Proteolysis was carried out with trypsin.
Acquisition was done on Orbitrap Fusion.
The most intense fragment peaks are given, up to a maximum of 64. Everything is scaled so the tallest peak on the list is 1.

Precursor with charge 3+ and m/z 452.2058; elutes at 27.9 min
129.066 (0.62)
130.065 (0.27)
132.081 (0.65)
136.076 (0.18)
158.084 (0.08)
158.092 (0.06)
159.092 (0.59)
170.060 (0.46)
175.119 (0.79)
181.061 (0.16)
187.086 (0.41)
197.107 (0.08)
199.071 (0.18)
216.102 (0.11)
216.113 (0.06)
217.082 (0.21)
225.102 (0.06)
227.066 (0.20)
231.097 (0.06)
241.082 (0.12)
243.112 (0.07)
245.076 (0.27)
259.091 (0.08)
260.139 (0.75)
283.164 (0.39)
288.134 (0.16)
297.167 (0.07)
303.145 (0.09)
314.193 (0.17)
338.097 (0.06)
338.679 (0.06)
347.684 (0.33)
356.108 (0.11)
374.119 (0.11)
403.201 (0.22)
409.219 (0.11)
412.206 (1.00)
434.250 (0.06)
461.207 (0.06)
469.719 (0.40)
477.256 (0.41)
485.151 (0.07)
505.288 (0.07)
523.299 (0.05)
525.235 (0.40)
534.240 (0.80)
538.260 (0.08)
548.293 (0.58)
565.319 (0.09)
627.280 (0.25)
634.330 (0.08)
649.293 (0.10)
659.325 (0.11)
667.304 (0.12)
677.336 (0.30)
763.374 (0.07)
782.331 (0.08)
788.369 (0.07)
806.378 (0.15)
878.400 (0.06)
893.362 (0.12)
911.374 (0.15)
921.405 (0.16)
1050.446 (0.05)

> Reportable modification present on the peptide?
No.

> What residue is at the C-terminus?
Arginine (R).

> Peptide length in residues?
The peptide is 10 residues long.

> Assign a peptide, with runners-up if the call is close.
TWEDEEAYRR
Reliability: 99%
Alternatives: n/a

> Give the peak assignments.
175.119 y1 +R, 565.319 y4 +AYR, 283.164 y4^2, 347.684 y5^2 +E, 412.206 y6^2 +E, 469.719 y7^2 +D, 534.240 y8^2 +E, 627.280 y9^2 +W, 288.134 b2 +TW, 158.092 y1-NH3, 314.193 y2-NH3, 477.256 y3-NH3, 548.293 y4-NH3, 677.336 y5-NH3, 338.679 y5-H2O^2, 806.378 y6-NH3, 403.201 y6-H2O^2, 921.405 y7-NH3, 461.207 y7-NH3^2, 1050.446 y8-NH3, 525.235 y8-H2O^2, 260.139 a2, 217.082 int(ED-CO), 227.066 int(ED-H2O), 231.097 int(EE-CO), 241.082 int(EE-H2O), 245.076 int(ED), 259.091 int(EE), 356.108 int(EDE-H2O), 374.119 int(EDE), 136.076 imm. Y, 159.092 imm. W

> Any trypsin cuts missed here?
The sequence shows 1: after R9.

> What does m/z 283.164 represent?
m/z 283.164 = y4^2; the last 4 residues (AYRR), charge 2+.